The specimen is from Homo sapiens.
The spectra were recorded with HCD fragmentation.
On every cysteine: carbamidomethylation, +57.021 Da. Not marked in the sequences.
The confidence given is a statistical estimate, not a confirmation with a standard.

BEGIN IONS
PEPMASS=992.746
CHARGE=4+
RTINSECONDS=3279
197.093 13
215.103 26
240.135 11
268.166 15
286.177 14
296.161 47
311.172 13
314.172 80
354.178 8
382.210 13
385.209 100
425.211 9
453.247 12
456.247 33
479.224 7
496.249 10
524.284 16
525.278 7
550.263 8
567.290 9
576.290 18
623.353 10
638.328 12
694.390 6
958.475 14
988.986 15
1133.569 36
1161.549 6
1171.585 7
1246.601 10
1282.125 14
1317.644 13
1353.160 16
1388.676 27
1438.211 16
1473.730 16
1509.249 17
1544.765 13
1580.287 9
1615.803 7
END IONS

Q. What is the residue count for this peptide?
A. 39 residues in total.

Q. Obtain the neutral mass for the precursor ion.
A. M = (m/z − 1.00728) × 4 = 3966.955 Da.

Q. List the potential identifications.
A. [+42.0106]-ATVAANPAAAAAAVAAAAAVTEDREPQHEELPGLDSQWR, 99%

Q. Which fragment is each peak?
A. {"b4": 385.209, "b3": 314.172, "b3-H2O": 296.161, "y33^3+": 1133.569, "b5": 456.247, "y25^2+": 1388.676, "b2": 215.103, "y4": 576.290, "y28^2+": 1509.249, "y27^2+": 1473.730, "y24^2+": 1353.160, "y26^2+": 1438.211, "int. LPG": 268.166, "y16^2+": 988.986, "y22^2+": 1282.125, "y8": 958.475, "a3": 286.177, "y29^2+": 1544.765, "int. PAAA": 311.172, "int. PAAAA": 382.210, "y23^2+": 1317.644, "b2-H2O": 197.093, "int. PAAAAA": 453.247, "int. PAA": 240.135, "y21^2+": 1246.601, "y30^2+": 1580.287, "int. AANP": 354.178, "y31^2+": 1615.803, "y34^3+": 1171.585, "y19^2+": 1161.549}